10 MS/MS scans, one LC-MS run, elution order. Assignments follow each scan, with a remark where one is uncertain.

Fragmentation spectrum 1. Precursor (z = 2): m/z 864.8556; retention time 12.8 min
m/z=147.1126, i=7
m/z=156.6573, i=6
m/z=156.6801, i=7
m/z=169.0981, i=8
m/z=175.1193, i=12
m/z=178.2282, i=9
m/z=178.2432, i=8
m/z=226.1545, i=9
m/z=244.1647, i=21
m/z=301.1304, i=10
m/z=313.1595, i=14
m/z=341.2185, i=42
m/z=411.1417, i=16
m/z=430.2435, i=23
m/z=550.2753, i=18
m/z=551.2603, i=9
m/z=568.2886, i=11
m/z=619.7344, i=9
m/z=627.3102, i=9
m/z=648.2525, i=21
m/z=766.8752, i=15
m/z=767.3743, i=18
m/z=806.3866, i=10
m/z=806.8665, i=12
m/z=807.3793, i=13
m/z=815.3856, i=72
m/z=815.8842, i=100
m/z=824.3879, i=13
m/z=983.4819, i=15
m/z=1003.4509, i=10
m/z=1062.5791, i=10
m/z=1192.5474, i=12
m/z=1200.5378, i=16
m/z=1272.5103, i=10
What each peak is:
  147.1126 y1 +K
  244.1647 y2 +P
  341.2185 y3 +P
  815.3856 y9
  983.4819 y11 +PA
  411.1417 b3 +SRS(ph)
  226.1545 y2-H2O
  313.1595 b3-H3PO4
  648.2525 b6-H3PO4
Putative peptide: SRS(ph)PGT(ph)PAGEGSGSPPK [0.75]; or S(ph)RSPGT(ph)PAGEGSGSPPK [0.10]
Too few site-determining ions to place the modification firmly.
Organism: Mus musculus

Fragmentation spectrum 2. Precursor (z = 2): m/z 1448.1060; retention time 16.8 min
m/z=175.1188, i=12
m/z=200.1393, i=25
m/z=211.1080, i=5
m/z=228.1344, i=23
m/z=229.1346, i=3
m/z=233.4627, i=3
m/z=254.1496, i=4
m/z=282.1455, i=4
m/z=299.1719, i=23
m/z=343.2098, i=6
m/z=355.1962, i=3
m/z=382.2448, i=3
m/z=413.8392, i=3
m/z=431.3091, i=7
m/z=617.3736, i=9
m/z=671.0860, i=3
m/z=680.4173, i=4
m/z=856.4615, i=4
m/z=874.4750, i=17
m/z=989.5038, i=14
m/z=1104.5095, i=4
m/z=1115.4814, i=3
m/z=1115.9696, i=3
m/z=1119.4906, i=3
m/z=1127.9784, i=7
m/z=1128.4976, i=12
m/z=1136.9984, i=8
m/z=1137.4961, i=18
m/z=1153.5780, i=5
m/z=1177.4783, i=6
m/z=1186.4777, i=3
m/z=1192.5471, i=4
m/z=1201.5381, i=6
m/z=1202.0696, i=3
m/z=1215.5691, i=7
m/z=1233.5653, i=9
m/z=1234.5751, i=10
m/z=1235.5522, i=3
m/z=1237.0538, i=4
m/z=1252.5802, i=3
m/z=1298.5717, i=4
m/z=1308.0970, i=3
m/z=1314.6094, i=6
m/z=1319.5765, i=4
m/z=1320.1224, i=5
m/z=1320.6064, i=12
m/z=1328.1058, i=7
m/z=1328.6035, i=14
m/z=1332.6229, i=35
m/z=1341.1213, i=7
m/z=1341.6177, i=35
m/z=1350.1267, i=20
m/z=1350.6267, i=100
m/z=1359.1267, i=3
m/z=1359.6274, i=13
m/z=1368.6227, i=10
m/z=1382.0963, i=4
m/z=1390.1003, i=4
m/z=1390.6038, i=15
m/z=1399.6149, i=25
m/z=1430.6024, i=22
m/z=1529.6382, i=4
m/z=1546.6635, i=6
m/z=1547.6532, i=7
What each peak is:
  175.1188 y1 +R
  431.3091 y3 +KK
  617.3736 y5 +GE
  874.4750 y7 +QE
  989.5038 y8 +D
  1233.5653 y10 +ED
  228.1344 b2 +NL
  299.1719 b3 +A
  856.4615 y7-H2O
  1215.5691 y10-H2O
  1546.6635 y13-H3PO4
  211.1080 b2-NH3
  282.1455 b3-NH3
  1153.5780 b12-H3PO4
  200.1393 a2
  254.1496 internal-PGV
  355.1962 internal-PGVT
  382.2448 internal-KPGV
  1234.5751 y10 M+1
Putative peptide: NLAKPGVTS(ph)TSDS(ph)EDEDDQEGEKKR [0.30]; or NLAKPGVTSTS(ph)DS(ph)EDEDDQEGEKKR [0.30]; or NLAKPGVT(ph)STSDS(ph)EDEDDQEGEKKR [0.20]; or NLAKPGVTST(ph)SDS(ph)EDEDDQEGEKKR [0.15]
Too few site-determining ions to place the modification firmly.
Organism: Mus musculus

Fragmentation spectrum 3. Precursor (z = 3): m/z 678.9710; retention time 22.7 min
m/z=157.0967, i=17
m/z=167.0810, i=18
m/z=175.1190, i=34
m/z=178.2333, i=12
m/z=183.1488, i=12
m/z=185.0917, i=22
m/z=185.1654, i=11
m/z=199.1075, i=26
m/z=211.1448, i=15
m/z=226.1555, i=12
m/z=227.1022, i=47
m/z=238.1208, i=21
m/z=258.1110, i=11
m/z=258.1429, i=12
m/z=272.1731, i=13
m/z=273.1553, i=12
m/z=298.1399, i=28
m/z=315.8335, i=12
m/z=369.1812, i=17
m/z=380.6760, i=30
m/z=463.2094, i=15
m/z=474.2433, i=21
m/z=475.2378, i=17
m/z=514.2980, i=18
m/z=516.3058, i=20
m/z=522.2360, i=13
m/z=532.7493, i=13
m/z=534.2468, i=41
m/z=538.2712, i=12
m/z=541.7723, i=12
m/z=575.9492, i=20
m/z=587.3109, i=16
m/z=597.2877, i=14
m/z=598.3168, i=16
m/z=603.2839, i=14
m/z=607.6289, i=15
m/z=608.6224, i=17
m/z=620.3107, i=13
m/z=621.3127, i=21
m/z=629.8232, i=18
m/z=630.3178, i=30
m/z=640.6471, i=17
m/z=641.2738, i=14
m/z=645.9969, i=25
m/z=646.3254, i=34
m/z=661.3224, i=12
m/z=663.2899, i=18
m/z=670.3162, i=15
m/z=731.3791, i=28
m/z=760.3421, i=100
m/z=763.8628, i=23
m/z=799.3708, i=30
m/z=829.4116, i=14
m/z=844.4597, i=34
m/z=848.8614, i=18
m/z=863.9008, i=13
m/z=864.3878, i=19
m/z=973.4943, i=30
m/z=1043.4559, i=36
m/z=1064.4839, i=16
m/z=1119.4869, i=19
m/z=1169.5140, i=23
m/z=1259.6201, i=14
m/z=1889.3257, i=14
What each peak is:
  175.1190 y1 +R
  463.2094 y4 +GAC(cam)
  534.2468 y5 +A
  663.2899 y6 +E
  760.3421 y7 +P
  380.6760 y7++
  1043.4559 y10 +PGE
  522.2360 y10++
  641.2738 y19+++
  211.1448 b2 +LP
  1169.5140 y12-H3PO4
  763.8628 y16-H3PO4++
  799.3708 y17-H3PO4++
  863.9008 y18-H3PO4++
  183.1488 a2
  258.1110 internal-EAG
  298.1399 internal-PEA
Putative peptide: LPEAATGKGS(ph)PGEPEAGAC(cam)R [0.90]; or LPEAAT(ph)GKGSPGEPEAGAC(cam)R [0.05]
Too few site-determining ions to place the modification firmly.
Mods: phosphorylation on S10 and carbamidomethylation on C19
Matched intensity: 35%
Organism: Mus musculus
Stretches of unproven order: E3-S10, P11-E13, G17-C19

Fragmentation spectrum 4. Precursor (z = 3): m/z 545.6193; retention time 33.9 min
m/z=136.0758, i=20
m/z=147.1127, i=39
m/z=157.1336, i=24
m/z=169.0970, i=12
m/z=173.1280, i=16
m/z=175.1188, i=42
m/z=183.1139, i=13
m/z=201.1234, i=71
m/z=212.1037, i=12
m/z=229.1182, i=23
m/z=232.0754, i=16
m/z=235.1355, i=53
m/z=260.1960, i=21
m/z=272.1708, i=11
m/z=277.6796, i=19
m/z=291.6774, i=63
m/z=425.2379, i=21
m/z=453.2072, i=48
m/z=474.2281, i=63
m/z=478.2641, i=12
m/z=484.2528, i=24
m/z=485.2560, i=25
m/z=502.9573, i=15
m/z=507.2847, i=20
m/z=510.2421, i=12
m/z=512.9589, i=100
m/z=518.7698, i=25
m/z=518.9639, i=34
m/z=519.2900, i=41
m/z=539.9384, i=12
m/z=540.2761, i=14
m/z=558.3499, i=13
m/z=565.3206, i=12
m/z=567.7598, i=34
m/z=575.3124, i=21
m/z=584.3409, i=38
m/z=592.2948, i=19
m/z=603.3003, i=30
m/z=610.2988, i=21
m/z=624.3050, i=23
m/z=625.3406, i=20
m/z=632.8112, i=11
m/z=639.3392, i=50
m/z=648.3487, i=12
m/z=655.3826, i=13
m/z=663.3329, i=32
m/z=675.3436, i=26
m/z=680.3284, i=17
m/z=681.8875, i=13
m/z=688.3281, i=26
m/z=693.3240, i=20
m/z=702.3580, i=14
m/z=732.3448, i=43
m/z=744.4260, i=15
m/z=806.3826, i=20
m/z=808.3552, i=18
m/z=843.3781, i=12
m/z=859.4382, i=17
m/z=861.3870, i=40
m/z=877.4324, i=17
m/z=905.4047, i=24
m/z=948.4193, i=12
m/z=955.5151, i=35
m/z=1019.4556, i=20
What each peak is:
  147.1127 y1 +K
  260.1960 y2 +L
  558.3499 y5 +GLQ
  744.4260 y7 +GE
  955.5151 y9 +PN
  478.2641 y9++
  680.3284 b5
  567.7598 b10++
  624.3050 b11++ +L
  688.3281 b12++ +Q
  235.1355 b4-H3PO4++
  291.6774 b5-H3PO4++
  518.7698 b10-H3PO4++
  575.3124 b11-H3PO4++
  639.3392 b12-H3PO4++
  512.9589 precursor-H3PO4+++
  539.9384 precursor-NH3+++
  540.2761 precursor-NH3+++ M+1
Putative peptide: RRSS(ph)LPNGEGLQLK [0.50]; or RRS(ph)SLPNGEGLQLK [0.45]
Too few site-determining ions to place the modification firmly.
Organism: Mus musculus

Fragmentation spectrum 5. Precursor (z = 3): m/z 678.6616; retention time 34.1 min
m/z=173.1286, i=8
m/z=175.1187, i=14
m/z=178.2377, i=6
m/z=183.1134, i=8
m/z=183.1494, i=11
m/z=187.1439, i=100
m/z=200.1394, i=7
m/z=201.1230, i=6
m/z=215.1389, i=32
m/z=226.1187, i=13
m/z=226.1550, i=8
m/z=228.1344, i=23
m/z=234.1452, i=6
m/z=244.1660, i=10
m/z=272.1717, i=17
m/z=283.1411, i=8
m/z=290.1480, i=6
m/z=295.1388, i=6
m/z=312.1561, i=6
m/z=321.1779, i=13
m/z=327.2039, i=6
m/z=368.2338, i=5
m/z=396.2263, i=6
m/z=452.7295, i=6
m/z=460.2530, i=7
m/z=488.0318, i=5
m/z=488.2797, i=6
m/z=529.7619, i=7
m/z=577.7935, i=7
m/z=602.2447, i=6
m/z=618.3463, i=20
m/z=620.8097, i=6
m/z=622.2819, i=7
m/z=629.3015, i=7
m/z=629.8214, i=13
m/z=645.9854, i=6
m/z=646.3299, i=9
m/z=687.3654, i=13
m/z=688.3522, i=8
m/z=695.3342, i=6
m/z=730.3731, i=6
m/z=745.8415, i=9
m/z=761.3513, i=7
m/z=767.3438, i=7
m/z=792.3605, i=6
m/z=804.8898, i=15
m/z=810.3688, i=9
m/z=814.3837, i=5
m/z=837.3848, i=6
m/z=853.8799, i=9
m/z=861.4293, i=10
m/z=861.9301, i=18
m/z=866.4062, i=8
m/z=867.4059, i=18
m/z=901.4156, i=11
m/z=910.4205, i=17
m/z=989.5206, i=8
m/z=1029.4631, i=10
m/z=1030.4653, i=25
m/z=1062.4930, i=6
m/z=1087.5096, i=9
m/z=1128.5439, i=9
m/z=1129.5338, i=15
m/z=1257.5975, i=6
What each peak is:
  234.1452 y2 +SK
  321.1779 y3 +S
  618.3463 y6 +PSL
  1087.5096 y10
  745.8415 y14++
  810.3688 y15++ +E
  853.8799 y16++ +S
  910.4205 y17++ +L
  215.1389 b2 +TL
  687.3654 y7-H3PO4
  989.5206 y10-H3PO4
  646.3299 y13-H3PO4++
  804.8898 y16-H3PO4++
  861.4293 y17-H3PO4++
  901.4156 y17-H2O++
  187.1439 a2
  173.1286 internal-LS-CO
  183.1134 internal-LS-H2O
  201.1230 internal-LS
  861.9301 y17-H3PO4++ M+1
Putative peptide: TLLSETSSQSSKS(ph)PSLSSK [0.90]; or TLLSETSSQSS(ph)KSPSLSSK [0.05]
Too few site-determining ions to place the modification firmly.
Mods: phosphorylation on S13
Matched intensity: 46%
Organism: Mus musculus
Stretches of unproven order: T1-L2, T6-Q9, S10-S13, P14-L16, S18-K19
Likely interfering peptide: INVYYNEAAGNK/2 at m/z 678.34, with b2 228.1344, b3 327.2039, y5 460.2530, y8 866.4062, y9 1029.4631

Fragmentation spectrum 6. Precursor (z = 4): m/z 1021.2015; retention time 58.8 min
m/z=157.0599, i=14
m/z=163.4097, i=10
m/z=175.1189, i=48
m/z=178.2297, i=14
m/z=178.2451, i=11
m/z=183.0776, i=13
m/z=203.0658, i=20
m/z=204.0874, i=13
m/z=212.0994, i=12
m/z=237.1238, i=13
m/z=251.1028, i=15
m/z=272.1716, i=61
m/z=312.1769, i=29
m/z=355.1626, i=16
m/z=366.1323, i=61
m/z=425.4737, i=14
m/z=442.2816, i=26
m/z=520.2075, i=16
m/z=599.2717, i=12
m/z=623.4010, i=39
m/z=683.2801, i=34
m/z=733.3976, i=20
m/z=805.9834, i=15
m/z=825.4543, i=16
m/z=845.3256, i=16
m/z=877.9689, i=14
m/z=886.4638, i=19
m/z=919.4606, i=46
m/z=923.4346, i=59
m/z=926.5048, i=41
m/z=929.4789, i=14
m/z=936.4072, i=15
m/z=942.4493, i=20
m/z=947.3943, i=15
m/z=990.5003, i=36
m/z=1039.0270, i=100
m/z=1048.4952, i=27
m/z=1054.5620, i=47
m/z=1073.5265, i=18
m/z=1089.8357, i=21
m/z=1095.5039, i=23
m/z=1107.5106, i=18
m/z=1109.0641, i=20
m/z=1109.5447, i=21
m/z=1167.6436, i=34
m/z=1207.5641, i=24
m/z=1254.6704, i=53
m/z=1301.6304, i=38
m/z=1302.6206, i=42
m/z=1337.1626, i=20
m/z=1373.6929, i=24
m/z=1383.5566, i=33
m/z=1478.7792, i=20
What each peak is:
  175.1189 y1 +R
  312.1769 y2 +H
  623.4010 y5 +VVI
  825.4543 y7 +SD
  926.5048 y8 +T
  1054.5620 y9 +Q
  1167.6436 y10 +L
  1254.6704 y11 +S
  1478.7792 y13 +SH
  990.5003 y18++
  1039.0270 y19++ +P
  203.0658 b2 +SD
  366.1323 b3 +Y
  1073.5265 y20-H3PO4++
  1109.0641 y21-H3PO4++
  1301.6304 y25-H3PO4++
  1337.1626 y26-H3PO4++
  520.2075 b5-H2O
  251.1028 internal-YS
Putative peptide: SDYATYSNSNHAAPSSNAS(ph)PPEGFASHSLQTSDVVIHR [0.80]

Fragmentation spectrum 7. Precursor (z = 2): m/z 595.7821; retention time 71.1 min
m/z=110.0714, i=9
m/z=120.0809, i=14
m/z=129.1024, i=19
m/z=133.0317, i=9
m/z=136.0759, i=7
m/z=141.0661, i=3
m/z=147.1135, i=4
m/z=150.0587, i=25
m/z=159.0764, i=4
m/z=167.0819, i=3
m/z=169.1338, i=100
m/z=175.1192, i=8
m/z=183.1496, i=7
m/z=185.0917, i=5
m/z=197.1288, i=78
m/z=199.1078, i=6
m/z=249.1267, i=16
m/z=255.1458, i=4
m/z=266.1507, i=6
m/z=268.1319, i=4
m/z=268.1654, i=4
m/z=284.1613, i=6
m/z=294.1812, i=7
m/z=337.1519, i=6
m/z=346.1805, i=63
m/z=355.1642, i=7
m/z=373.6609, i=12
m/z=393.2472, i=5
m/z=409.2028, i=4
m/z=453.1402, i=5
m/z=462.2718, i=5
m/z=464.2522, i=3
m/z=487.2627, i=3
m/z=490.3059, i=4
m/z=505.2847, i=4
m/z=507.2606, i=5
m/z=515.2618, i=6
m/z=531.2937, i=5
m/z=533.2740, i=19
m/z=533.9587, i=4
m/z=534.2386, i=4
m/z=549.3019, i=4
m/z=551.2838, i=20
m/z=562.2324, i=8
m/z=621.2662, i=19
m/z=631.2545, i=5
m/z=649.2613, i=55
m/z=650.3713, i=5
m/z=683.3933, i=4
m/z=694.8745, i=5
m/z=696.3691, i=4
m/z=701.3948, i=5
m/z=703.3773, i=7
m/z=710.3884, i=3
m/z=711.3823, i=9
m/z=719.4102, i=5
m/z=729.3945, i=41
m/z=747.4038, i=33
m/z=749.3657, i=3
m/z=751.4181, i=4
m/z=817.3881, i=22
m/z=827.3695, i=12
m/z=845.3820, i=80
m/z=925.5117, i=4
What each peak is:
  150.0587 y1 +M
  249.1267 y2 +V
  346.1805 y3 +P
  185.0917 b2 +SP
  453.1402 b4 +TS(ph)
  649.2613 b6 +PV
  845.3820 b8 +PV
  167.0819 b2-H2O
  268.1319 b3-H2O
  355.1642 b4-H3PO4
  551.2838 b6-H3PO4
  631.2545 b6-H2O
  747.4038 b8-H3PO4
  827.3695 b8-H2O
  621.2662 a6
  817.3881 a8
  294.1812 internal-PVP
  393.2472 internal-PVPV
  490.3059 internal-PVPVP
  562.2324 internal-PTS(ph)PV
Putative peptide: SPTS(ph)PVPVPVM [0.70]; or SPT(ph)SPVPVPVM [0.20]; or S(ph)PTSPVPVPVM [0.05]
Too few site-determining ions to place the modification firmly.
Organism: Mus musculus

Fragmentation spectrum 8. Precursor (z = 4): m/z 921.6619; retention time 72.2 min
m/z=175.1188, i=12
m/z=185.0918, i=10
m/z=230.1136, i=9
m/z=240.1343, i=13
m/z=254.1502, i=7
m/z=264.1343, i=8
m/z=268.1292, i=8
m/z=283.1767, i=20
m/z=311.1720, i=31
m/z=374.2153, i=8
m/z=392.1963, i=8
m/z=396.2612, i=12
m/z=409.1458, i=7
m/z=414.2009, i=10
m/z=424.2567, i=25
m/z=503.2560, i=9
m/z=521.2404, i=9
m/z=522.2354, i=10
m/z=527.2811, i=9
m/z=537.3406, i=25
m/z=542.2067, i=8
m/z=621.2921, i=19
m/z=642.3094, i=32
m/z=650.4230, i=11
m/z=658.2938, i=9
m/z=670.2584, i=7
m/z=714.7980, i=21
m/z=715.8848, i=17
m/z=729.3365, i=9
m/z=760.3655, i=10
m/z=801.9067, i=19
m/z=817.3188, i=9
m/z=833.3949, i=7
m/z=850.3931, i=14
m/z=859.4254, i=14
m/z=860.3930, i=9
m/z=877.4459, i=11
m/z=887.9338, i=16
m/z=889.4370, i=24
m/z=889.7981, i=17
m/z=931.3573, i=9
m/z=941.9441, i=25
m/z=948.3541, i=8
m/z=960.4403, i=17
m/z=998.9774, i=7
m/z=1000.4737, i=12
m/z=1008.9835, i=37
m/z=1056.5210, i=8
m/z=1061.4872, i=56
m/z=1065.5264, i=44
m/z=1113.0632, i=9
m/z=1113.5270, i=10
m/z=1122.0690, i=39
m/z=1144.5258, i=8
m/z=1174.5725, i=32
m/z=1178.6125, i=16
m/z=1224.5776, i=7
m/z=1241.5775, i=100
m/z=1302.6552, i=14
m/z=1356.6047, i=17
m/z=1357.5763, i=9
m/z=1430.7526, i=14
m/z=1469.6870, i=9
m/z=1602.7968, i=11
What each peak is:
  392.1963 y4
  521.2404 y5 +E
  658.2938 y6 +H
  729.3365 y7 +A
  1144.5258 y12
  1241.5775 y13 +P
  621.2921 y13++
  1356.6047 y14 +D
  1469.6870 y15 +L
  941.9441 y19++
  948.3541 b8
  414.2009 internal-PSTQ
  527.2811 internal-PSTQL
  642.3094 internal-PSTQLD
Putative peptide: MEPPS(ph)PTQEGGPSQNALPSTQLDPGGGLMAHEGGMK [0.75]; or MEPPSPT(ph)QEGGPSQNALPSTQLDPGGGLMAHEGGMK [0.10]
Too few site-determining ions to place the modification firmly.

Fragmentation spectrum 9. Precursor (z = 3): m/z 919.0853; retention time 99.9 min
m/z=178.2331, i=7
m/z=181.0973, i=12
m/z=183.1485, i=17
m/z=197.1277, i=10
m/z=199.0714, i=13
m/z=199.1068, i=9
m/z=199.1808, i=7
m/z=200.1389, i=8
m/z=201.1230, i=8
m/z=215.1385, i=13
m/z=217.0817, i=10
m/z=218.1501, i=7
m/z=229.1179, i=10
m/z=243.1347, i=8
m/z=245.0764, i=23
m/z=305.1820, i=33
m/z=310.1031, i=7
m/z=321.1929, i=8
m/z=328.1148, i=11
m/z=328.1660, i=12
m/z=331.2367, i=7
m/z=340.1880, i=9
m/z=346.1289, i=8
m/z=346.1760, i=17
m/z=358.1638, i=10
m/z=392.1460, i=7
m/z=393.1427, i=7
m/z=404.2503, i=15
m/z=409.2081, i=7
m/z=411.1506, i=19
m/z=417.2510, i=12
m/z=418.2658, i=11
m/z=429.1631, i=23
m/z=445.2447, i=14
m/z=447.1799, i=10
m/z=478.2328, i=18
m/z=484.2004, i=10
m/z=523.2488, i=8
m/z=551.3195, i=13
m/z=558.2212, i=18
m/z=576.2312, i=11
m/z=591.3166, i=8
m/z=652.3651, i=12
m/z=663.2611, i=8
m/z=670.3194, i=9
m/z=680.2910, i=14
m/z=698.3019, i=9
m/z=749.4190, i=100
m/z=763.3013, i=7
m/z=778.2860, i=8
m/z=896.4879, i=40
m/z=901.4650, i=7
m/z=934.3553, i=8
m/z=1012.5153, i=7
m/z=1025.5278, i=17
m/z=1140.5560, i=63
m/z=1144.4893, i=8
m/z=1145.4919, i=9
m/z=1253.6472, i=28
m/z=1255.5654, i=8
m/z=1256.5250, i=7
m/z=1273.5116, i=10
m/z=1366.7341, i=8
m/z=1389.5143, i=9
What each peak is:
  218.1501 y2 +AK
  305.1820 y3 +S
  404.2503 y4 +V
  551.3195 y5 +F
  652.3651 y6 +T
  749.4190 y7 +P
  896.4879 y8 +F
  1025.5278 y9 +E
  1140.5560 y10 +D
  1253.6472 y11 +I
  1366.7341 y12 +I
  217.0817 b2 +ES
  1389.5143 b12
  200.1389 y2-H2O
  201.1230 y2-NH3
  199.0714 b2-H2O
  328.1148 b3-H2O
  429.1631 b4-H2O
  576.2312 b5-H2O
  663.2611 b6-H2O
  778.2860 b7-H2O
  181.0973 internal-PT-H2O
  199.1068 internal-PT
  215.1385 internal-IE-CO
  229.1179 internal-ID
  243.1347 internal-IE
  245.0764 internal-DE
  328.1660 internal-FPT-H2O
  340.1880 internal-PIE
  346.1760 internal-FPT
  358.1638 internal-IDE
  392.1460 internal-DEF
  445.2447 internal-PTFV
Putative peptide: ESETFSDSS(ph)PIEIIDEFPTFVSAK [0.75]; or ESETFSDS(ph)SPIEIIDEFPTFVSAK [0.15]; or ESETFS(ph)DSSPIEIIDEFPTFVSAK [0.10]
Too few site-determining ions to place the modification firmly.
Organism: Mus musculus

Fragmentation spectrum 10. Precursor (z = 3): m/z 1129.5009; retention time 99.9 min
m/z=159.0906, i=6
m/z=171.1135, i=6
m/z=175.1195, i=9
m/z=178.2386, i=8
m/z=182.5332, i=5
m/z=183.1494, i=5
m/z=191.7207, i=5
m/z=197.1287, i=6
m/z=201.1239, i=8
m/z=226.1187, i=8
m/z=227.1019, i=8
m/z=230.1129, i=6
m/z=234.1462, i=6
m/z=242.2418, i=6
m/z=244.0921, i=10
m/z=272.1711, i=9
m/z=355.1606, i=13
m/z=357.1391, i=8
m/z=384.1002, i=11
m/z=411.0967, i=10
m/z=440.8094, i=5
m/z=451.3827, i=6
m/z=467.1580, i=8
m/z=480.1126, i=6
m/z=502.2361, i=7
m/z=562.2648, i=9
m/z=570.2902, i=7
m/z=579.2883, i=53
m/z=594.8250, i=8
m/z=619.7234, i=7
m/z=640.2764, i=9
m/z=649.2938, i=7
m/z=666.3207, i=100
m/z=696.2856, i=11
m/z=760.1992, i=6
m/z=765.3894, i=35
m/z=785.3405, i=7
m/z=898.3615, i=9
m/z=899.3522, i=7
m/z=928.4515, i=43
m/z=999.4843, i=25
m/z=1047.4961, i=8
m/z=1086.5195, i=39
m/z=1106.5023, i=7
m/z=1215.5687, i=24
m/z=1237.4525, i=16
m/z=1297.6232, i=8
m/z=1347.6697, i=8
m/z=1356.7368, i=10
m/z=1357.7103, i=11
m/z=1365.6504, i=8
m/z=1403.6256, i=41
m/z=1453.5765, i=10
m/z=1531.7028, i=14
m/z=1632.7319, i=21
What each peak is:
  175.1195 y1 +R
  579.2883 y5
  666.3207 y6 +S
  765.3894 y7 +V
  928.4515 y8 +Y
  999.4843 y9 +A
  1086.5195 y10 +S
  1215.5687 y11 +E
  1403.6256 y13 +GM
  1632.7319 y15 +TQ
  384.1002 b3 +AMT(ph)
  562.2648 y5-NH3
  649.2938 y6-NH3
  640.2764 b6-H3PO4
  898.3615 b8-H3PO4
  1237.4525 b11-H2O
  201.1239 internal-SL
  227.1019 internal-PE
  230.1129 internal-TQ
  355.1606 internal-PEQ
Putative peptide: AMT(ph)PEQEETASLLSSVTQGMESAYVSPSGYR [0.85]
Mods: phosphorylation on T3
Matched intensity: 65%
Organism: Mus musculus
Stretches of unproven order: A1-T3, P4-V16, T17-Q18, G19-M20, P27-Y30

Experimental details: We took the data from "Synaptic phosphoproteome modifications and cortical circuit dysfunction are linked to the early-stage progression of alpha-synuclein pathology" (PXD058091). This one is from Mus musculus. Recorded for this sample: strain: C57; material: sensorimotor cortex homogenate; treatment: monomeric alpha-synuclein (control); time: 3 months post-injection; extract: phosphopeptide enrichment (PolyMAC). The proteins underwent trypsin digestion. MS instrument: Orbitrap Fusion Lumos | fragmentation: HCD.